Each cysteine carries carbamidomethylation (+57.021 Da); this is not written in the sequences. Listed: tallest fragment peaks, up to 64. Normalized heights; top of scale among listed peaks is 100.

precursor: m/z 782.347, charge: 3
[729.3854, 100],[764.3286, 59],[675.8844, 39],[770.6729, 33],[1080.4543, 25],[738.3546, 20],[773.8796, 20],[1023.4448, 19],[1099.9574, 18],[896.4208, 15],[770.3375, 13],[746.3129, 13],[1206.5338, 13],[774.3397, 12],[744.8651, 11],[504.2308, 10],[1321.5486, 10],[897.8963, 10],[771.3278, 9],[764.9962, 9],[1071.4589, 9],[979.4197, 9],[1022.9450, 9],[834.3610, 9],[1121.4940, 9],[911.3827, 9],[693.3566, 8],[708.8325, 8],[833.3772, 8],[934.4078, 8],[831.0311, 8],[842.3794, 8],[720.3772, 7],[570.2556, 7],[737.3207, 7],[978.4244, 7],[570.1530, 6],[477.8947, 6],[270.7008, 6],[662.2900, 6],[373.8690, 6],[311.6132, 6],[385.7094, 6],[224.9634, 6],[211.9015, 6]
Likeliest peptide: GKDSYET[Dehydrated]SQLDDQSAETHSHK 30%; alternatively GKDSYE[Dehydrated]TSQLDDQSAETHSHK 25%; alternatively GKDSYETS[Dehydrated]QLDDQSAETHSHK 15%; alternatively GKDSYETSQLD[Dehydrated]DQSAETHSHK 10%; alternatively none of these 20%
Source protein: Osteopontin (SPP1, P10451)
Fragment matches (best match): y6 at 738.35 | y8 at 896.42 | y10 2+ at 570.26 | y15 2+ at 833.38 | y16 2+ at 897.90 | y17 2+ at 979.42 | y18 2+ at 1022.95 | y19 2+ at 1080.45 | b9 at 978.42 | b11 at 1206.53 | b12 at 1321.55 | b20 2+ at 1099.96 | y9-NH3 2+ at 504.23 | y10-H2O at 1121.49 | y19-H2O 2+ at 1071.46 | y18 2+ iso1 at 1023.44

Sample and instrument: The sample analysed here came from Homo sapiens. In vitro digests were reduced, alkylated and trypsin-digested in urea, then desalted on C18 Sep-Pak. Analysed by nano-LC C18 90-min gradient on an Orbitrap Fusion Lumos with data-dependent CID ion-trap MS/MS, label-free. Protease for the digest: trypsin. Fragmentation was carried out by CID, with Orbitrap Fusion Lumos as the instrument.